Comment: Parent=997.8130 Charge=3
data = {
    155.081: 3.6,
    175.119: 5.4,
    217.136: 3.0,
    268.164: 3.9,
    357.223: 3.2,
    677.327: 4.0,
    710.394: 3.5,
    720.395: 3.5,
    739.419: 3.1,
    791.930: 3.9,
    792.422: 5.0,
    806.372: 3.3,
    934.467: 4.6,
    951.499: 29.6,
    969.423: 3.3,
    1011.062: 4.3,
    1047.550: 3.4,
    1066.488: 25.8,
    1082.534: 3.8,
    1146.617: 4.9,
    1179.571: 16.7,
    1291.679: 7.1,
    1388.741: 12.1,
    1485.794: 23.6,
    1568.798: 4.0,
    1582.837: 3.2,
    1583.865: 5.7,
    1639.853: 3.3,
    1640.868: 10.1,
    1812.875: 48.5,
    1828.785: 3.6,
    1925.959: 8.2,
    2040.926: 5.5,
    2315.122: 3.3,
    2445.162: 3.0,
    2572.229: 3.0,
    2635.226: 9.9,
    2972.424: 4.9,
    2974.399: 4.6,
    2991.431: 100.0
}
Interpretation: LSRPERPDLVFEEEDLPYEEEIMR - 90%
Modifications: none; Monoisotopic mass: 2990.4332 Da; Bonds covered: 11 of 23; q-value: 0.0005; Source protein: Pre-mRNA-splicing factor SYF1 (XAB2, Q9HCS7); Neutral mass: 2990.417 Da; Order not fixed by the main ion series: L1-R3, P4-R6, P7-D8, L9-V10, F11-E13, E14-D15, E20-M23
Fragment matches:
  2991.431 parent
  1812.875 b15
  951.499 b8
  1066.488 y8
  1179.571 y9
  2635.226 y21
  1925.959 b16
  2040.926 y16
  175.119 y1
  1146.617 b10-NH3
  934.467 b8-NH3
  677.327 y5
  1568.798 b13
  1828.785 y14
  1047.550 b9-NH3
  806.372 y6
  969.423 y7
  2315.122 b19
  357.223 b3
  739.419 b6

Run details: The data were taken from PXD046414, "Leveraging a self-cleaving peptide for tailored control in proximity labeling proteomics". Biological source: Homo sapiens. Sample details: material: cells; extract: streptavidin pull-down of biotinylated proteins. The peptides result from digestion with trypsin. Acquisition instrument: Q Exactive HF. Fragments with a clear isotope pattern were recalculated as singly charged ions.